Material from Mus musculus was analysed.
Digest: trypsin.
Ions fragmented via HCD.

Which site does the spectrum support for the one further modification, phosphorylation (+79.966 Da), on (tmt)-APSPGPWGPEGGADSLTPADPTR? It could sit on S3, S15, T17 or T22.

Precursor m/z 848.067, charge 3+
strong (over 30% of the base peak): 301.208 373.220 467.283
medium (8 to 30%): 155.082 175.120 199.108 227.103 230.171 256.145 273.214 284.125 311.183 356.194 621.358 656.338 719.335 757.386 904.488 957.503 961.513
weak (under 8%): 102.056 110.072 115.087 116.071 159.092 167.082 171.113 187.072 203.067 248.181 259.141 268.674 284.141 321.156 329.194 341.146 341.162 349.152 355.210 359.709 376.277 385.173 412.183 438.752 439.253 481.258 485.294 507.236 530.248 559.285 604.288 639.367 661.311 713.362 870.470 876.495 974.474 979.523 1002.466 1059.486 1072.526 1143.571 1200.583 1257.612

Modified at S3: (tmt)-APS(ph)PGPWGPEGGADSLTPADPTR. b5 at 719.335, y9 at 957.503 and y13 at 1257.612: consistent with S3, not with S15. What is seen for b5 at 719.335, y7 at 757.386 and y9 at 957.503 fits S3 and does not fit T17. The modification must be on S3, not on T22, to fit y3 at 373.220, y6 at 656.338 and b5 at 719.335.

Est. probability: 99%
Annotated peaks:
- y1, 175.120
- y3, 373.220
- y5, 559.285
- y6, 656.338
- y7, 757.386
- y8, 870.470
- y9, 957.503
- y10, 1072.526
- y11, 1143.571
- y12, 1200.583
- y13, 1257.612
- b1, 301.208
- b5, 719.335
- b7, 1002.466
- b8, 1059.486
- y2-NH3, 259.141
- y3-H2O, 355.210
- y3-NH3, 356.194
- b3-H3PO4, 467.283
- b5-H3PO4, 621.358
- b7-H3PO4, 904.488
- b8-H3PO4, 961.513
- a1, 273.214
- a7, 974.474
- int PG, 155.082
- int TP-CO, 171.113
- int EG, 187.072
- int TP, 199.108
- int DS, 203.067
- int PE, 227.103
- int PW-CO, 256.145
- int GPE, 284.125
- int PW, 284.141
- int GPEG, 341.146
- int GPW, 341.162
- int TPAD, 385.173
- int PEGGA, 412.183
- E immonium, 102.056
- W immonium, 159.092
- tag ion, 230.171